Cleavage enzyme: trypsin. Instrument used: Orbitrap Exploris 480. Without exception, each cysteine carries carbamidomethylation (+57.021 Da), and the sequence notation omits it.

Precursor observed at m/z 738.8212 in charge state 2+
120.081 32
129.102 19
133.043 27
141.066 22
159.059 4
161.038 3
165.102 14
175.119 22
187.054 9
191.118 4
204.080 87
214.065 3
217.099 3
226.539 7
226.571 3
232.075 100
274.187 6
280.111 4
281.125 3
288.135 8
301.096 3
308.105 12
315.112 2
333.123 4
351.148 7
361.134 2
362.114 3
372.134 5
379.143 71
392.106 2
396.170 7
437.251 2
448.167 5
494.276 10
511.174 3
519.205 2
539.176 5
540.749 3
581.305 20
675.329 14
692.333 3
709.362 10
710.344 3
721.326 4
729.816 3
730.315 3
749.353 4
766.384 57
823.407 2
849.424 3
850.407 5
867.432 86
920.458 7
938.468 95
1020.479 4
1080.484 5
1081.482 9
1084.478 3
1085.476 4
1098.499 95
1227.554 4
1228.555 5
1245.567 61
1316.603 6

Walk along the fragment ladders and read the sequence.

Precursor m/z 738.8212, charge 2+, neutral mass 1475.628 Da.

y ions read from the C-terminal end; the starting point is water plus a proton (19.018):
y1 175.119: +156.101 = R
y2 274.187: +99.068 = V
y3 437.251: +163.064 = Y
y4 494.276: +57.025 = G
y5 581.305: +87.029 = S
y6 709.362: +128.057 = Q
y7 766.384: +57.022 = G
y8 867.432: +101.048 = T
y9 938.468: +71.036 = A
y10 1098.499: +160.031 = C(+57.02)
y11 1245.567: +147.068 = F
y12 1316.603: +71.036 = A
Final y -> MH+: 160.03 = C(+57.02)

b ions read from the N-terminal end; the starting point is a proton (1.007):
b2 232.075: +231.068 = maybe A + C(+57.02); order not shown
b3 379.143: +147.068 = F
b4 539.176: +160.033 = C(+57.02)

The match is the peptide CAFCATGQSGYVR. Its calculated mass is 1475.629 Da.

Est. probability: 99%
Ion assignments: F immonium (120.08), a1 (133.04), y1 (175.12), a2 (204.08), b2-H2O (214.07), b2 (232.08), y2 (274.19), int(FC-CO) (280.11), int(FC) (308.11), int(CAT-H2O) (315.11), int(CAT) (333.12), a3 (351.15), b3-H2O (361.13), b3 (379.14), y3 (437.25), y4 (494.28), b4 (539.18), y10-H2O(2+) (540.75), y5 (581.31), y6-NH3 (692.33), y6 (709.36), precursor-H2O(2+) (729.82), precursor-NH3(2+) (730.32), y7-NH3 (749.35), y7 (766.38), y8-H2O (849.42), y8-NH3 (850.41), y8 (867.43), y9-H2O (920.46), y9 (938.47), y10-H2O (1080.48), y10-NH3 (1081.48), y10 (1098.50), y11-H2O (1227.55), y11-H2O+i (1228.56), y11 (1245.57), y12 (1316.60)